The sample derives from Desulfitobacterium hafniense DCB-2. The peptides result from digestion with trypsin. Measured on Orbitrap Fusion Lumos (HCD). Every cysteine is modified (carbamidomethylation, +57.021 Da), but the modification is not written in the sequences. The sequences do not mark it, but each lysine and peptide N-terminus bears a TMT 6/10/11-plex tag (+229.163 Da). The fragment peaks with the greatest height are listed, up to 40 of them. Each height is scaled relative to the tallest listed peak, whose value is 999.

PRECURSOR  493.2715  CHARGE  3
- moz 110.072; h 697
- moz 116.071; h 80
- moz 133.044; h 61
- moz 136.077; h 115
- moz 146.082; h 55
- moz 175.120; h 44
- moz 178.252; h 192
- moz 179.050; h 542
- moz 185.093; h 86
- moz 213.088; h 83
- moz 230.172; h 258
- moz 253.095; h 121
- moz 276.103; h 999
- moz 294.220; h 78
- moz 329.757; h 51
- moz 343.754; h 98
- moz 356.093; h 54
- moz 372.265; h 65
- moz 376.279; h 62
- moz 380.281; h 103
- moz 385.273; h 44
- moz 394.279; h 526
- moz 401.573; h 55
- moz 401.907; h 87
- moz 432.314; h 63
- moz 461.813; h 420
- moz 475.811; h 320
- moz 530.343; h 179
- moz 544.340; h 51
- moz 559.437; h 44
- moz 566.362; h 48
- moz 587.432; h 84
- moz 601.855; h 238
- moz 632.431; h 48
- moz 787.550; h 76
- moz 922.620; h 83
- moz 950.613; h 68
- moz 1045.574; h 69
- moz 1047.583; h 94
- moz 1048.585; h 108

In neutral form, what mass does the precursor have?
The m/z less the proton mass (1.00728), all multiplied by 3, is 1476.793 Da.

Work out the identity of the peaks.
{"y(2)": 276.10, "H immonium": 110.07, "y(1)": 179.05, "b(3)^2": 394.28, "b(4)^2": 475.81, "tag ion": 230.17, "b(6)^2": 601.86, "internal-HD": 253.10, "Y immonium": 136.08, "b(2)^2": 343.75, "internal-DP-CO": 185.09, "b(1)": 587.43, "a(4)": 922.62, "internal-DP": 213.09, "b(1)^2": 294.22, "b(3)": 787.55, "b(4)": 950.61, "C(cam) immonium": 133.04, "b(5)^2": 544.34, "a(1)": 559.44, "b(3)-H2O^2": 385.27}

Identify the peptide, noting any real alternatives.
KVTYHDPC
Posterior probability: 99%

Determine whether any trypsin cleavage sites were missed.
missed=1; after K1.

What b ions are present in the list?
b1, b2, b3, b4, b5 and b6.

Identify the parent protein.
Glycolate oxidase iron-sulfur subunit (Dhaf_4517, B8FWM0), residues 313 to 320; it is shared, with other genes numbering 2.